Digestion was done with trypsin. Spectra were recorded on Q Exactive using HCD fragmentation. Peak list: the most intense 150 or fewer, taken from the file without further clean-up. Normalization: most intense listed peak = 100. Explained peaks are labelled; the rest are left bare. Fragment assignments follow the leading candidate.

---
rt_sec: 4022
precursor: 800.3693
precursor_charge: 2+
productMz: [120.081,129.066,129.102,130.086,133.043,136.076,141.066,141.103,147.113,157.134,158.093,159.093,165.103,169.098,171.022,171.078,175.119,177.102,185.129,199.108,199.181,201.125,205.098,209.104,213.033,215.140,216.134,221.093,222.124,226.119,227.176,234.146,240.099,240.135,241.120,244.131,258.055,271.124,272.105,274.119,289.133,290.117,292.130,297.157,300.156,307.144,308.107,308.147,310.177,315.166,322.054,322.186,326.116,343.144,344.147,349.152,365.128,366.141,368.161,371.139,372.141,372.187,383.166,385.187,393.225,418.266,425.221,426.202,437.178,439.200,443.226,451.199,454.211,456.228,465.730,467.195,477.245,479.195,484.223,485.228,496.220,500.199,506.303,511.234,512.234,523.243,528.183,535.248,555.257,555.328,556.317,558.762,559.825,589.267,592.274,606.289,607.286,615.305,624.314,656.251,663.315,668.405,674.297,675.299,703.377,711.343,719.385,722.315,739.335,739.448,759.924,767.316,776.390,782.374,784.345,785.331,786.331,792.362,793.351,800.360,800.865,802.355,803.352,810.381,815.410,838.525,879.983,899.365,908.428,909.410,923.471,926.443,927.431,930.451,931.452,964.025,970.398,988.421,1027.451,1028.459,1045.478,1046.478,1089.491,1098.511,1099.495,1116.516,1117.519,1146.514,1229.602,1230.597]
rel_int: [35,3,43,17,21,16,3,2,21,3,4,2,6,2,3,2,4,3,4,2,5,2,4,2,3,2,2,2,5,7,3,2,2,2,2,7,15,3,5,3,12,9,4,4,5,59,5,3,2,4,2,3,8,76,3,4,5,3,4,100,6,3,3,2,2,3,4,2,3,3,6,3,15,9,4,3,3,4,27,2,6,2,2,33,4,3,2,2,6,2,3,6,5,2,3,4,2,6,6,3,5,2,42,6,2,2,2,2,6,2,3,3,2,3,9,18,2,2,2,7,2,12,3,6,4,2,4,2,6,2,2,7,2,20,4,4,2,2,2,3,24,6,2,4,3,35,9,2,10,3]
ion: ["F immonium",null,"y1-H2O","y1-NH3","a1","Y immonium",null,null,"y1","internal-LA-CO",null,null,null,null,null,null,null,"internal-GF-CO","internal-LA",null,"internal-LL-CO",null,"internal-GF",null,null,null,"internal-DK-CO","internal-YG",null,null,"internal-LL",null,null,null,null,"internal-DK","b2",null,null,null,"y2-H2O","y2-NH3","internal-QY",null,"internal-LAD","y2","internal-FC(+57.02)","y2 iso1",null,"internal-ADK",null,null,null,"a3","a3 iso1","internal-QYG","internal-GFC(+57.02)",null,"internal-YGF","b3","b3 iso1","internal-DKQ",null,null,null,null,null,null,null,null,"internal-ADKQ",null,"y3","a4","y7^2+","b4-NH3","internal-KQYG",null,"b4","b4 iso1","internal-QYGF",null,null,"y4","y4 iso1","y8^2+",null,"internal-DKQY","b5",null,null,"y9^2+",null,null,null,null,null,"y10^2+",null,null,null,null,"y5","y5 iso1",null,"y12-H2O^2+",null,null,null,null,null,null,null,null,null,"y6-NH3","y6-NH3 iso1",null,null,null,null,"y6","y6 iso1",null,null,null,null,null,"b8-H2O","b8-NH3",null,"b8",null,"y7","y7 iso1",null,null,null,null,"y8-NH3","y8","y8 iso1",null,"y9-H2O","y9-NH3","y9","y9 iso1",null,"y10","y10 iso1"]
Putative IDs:
  C(+57.02)N(-17.03)LLADKQYGFC(+57.02)K [75%]